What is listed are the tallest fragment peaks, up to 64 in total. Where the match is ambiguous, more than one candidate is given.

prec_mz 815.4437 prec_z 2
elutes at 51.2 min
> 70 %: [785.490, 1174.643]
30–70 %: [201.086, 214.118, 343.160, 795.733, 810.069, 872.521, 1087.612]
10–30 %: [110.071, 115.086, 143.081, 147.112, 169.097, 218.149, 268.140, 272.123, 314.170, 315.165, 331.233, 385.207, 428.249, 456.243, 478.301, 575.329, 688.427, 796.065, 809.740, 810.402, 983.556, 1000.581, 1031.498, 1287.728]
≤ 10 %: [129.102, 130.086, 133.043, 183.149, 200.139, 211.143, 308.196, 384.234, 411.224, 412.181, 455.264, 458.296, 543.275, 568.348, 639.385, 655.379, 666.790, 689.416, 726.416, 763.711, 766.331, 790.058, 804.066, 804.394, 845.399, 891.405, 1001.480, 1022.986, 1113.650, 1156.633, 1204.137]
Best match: AAAELSSQSPPIFLAK
Conf.: 0.99
Alternatives: -
Molecular formula: C74H120N18O23
Calculated monoisotopic mass: 1628.8774 Da
Intensity explained: 66%
Backbone bonds with an ion: 12 of 15
Measured neutral mass: 1628.873 Da
Fragment ions:
147.112 → y1
218.149 → y2
331.233 → y3
478.301 → y4
785.490 → y7
872.521 → y8
1000.581 → y9
1087.612 → y10
1174.643 → y11
1287.728 → y12
143.081 → b2
214.118 → b3
343.160 → b4
456.243 → b5
543.275 → b6
845.399 → b9
129.102 → y1-18
130.086 → y1-17
200.139 → y2-18
428.249 → y8-17(2+)
983.556 → y9-17
1156.633 → y11-18
115.086 → a2
315.165 → a4
183.149 → internal-PI-28
201.086 → internal-AE
211.143 → internal-PI
272.123 → internal-AAE
308.196 → internal-PPI
314.170 → internal-AEL
385.207 → internal-AAEL
455.264 → internal-PPIF
568.348 → internal-PPIFL
639.385 → internal-PPIFLA

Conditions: The proteins were cleaved with trypsin. The fragmentation method was HCD, and the measurements were made on Orbitrap Exploris 480.